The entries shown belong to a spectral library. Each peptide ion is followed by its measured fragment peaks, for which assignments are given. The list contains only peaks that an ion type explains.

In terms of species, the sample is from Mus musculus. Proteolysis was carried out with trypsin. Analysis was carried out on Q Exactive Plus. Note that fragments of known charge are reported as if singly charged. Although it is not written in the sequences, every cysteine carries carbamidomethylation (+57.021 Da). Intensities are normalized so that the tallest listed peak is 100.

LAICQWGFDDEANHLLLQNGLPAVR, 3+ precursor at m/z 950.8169
274.1232:21.98 "int(IC)"
289.0963:52.83 "int(CQ)"
298.2125:16.33 "b3+"
345.1584:15.33 "int(AIC)"
382.2084:5.50 "int(NGLP)"
402.1811:19.95 "int(ICQ)"
425.2485:14.72 "y4-NH3+"
442.2770:70.36 "y4+"
458.2441:5.32 "b4+"
473.2152:14.09 "int(AICQ)"
475.1789:8.64 "int(CQW)"
612.3872:22.75 "y6+"
726.4247:38.94 "y7+"
837.4639:9.81 "y8-NH3+"
854.4839:60.50 "y8+"
880.4832:10.63 "y16++"
937.9902:11.43 "y17++"
967.5696:87.30 "y9+"
1080.6532:95.80 "y10+"
1193.7391:58.84 "y11+"
1330.7909:8.91 "y12+"
1444.8351:22.38 "y13+"
1515.8739:13.23 "y14+"
1644.9178:11.82 "y15+"
1742.9161:8.65 "y16-NH3+"
2022.0461:17.46 "y18+"
2061.0449:29.52 "y19-H2O+"
2079.0564:100.00 "y19+"
2248.1213:27.56 "y20-NH3+"
2265.1404:88.96 "y20+"
2376.1670:52.64 "y21-NH3+"
2536.1941:8.59 "y22-NH3+"
2553.2368:27.29 "y22+"
Reliability: secure

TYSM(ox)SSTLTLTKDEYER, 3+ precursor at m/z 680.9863
175.1187:11.11 "y1+"
187.1442:3.15 "int(TL-CO)"
215.1389:3.84 "int(TL)"
217.0643:1.85 "int(SM(ox)-H2O)"
230.1495:1.86 "int(TK)"
235.0743:13.89 "int(SM(ox))"
237.1230:100.00 "a2+"
265.1181:11.38 "b2+"
304.0959:2.04 "int(SM(ox)S-H2O)"
304.1624:1.77 "y2+"
322.1066:4.24 "int(SM(ox)S)"
334.1402:3.56 "b3-H2O+"
352.1493:2.18 "b3+"
467.2231:7.31 "y3+"
470.7226:3.63 "y7++"
577.7851:5.69 "y9++"
596.2654:12.35 "y4+"
634.3270:3.46 "y10++"
711.2928:16.65 "y5+"
839.3880:19.30 "y6+"
940.4363:33.45 "y7+"
1053.5173:20.83 "y8+"
1154.5671:34.94 "y9+"
1267.6525:11.76 "y10+"
1368.7013:3.49 "y11+"
1455.7314:9.46 "y12+"
1524.7546:5.91 "y13-H2O+"
1542.7596:28.30 "y13+"
1625.7977:5.57 "y14-CH4SO+"
1689.8016:3.91 "y14+"
1712.8318:20.91 "y15-CH4SO+"
1758.8306:4.04 "y15-H2O+"
1776.8291:14.98 "y15+"
Reliability: secure